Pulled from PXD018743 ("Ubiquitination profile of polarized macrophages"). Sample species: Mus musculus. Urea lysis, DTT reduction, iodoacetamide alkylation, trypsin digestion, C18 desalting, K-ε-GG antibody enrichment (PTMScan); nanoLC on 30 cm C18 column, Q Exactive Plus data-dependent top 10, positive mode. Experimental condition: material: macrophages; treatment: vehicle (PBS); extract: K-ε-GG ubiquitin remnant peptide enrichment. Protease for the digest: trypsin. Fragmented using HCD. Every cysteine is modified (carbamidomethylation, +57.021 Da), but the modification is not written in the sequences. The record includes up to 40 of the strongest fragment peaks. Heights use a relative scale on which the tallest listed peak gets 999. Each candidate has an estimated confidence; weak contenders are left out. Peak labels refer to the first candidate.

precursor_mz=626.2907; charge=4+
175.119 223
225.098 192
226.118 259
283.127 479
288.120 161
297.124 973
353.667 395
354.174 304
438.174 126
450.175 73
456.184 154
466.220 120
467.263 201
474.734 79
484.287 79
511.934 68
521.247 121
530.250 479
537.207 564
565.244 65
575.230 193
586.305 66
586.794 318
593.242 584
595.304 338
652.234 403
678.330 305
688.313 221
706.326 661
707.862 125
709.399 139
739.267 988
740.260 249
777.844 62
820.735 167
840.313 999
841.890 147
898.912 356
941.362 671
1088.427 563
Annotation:
y1: 175.119
y3: 450.175
y4: 537.207
y5: 652.234
y6: 739.267
y7: 840.313
y8: 941.362
y9: 1088.427
y14^2+: 898.912
b2: 225.098
b5: 456.184
b6: 593.242
b6^2+: 297.124
b7: 706.326
b7^2+: 353.667
b9^2+: 466.220
b10^2+: 530.250
b11^2+: 586.794
b12^2+: 707.862
y12-17^2+: 777.844
b5-18: 438.174
b6-18: 575.230
b6-18^2+: 288.120
b7-18: 688.313
b10-18^2+: 521.247
a6: 565.244
a7: 678.330
internal PQ: 226.118
internal PQQ: 354.174
internal LPQQ: 467.263
internal QLK(+114.04): 484.287
internal PQQLK(+114.04): 709.399
Assignment: HSGSSHLPQQLK(+114.04)FTTSDSCDR
Reliability: 0.99
Competing matches: none in contention
Modified residues: a diglycine remnant of ubiquitin on K12
Chemical formula: C102H160N34O38S
Calculated mass: 2501.1353 Da
Mass error: -0.7 ppm
Explained intensity: 87%
Backbone bonds with an ion: 15 of 20
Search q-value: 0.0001
Taxon: Mus musculus
Observed mass: 2501.134 Da